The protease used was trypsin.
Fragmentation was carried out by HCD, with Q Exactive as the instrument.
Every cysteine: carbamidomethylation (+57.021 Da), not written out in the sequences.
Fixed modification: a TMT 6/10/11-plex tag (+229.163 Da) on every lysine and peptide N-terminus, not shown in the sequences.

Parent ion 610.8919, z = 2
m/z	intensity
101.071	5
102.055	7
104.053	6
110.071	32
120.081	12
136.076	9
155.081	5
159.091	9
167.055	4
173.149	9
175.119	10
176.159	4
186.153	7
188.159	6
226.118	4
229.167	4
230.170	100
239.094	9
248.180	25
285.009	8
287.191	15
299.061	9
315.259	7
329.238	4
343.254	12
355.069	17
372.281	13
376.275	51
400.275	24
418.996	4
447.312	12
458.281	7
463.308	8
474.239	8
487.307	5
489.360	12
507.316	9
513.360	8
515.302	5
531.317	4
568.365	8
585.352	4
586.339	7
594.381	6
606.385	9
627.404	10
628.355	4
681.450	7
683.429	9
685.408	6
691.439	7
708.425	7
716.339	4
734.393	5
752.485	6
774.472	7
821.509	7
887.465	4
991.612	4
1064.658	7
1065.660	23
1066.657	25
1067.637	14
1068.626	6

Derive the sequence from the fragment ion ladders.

Precursor m/z 610.8919 at 2+ works out to 1219.769 Da neutral mass.

y series, C-terminal end first, starting from the mass of water plus a proton (19.018):
y1 376.275: +357.257 = K(+229.16)
y2 447.312: +71.037 = A
y3 594.381: +147.069 = F
y4 708.425: +114.044 = N
y5 821.509: +113.084 = L/I
Interval from the last y ion to the full peptide (MH+): 399.27 = a gap that fits A + V, or G + L/I, after taking off the terminal +229.16 (order open)

The b series is read from the N-terminus and starts from a proton (1.007):
b1 287.191: +286.184 = G with the terminal +229.16
b2 400.275: +113.084 = L/I
b3 513.360: +113.085 = L/I
b4 627.404: +114.044 = N
b5 774.472: +147.068 = F
Gap between the last b ion and the whole peptide (MH+, less water): 428.29 = a gap that fits A + K(+229.16) (order open)

The matching sequence is GILNFAK, which has a calculated mass of 1219.769 Da. These steps cannot tell L from I.

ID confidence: confident, 99%
Fragment matches: immonium F at 120.081, tag ion at 230.170, b1 at 287.191, a2 at 372.281, y1 at 376.275, b2 at 400.275, y2 at 447.312, b3 at 513.360, y3 at 594.381, b4 at 627.404, y4 at 708.425, b5 at 774.472, y5 at 821.509
Likely interfering peptide: LGPALATGNTVVMK [z=3] - y2 at 507.316, b4 at 568.365, y3 at 606.385, b5 at 681.450, b6 at 752.485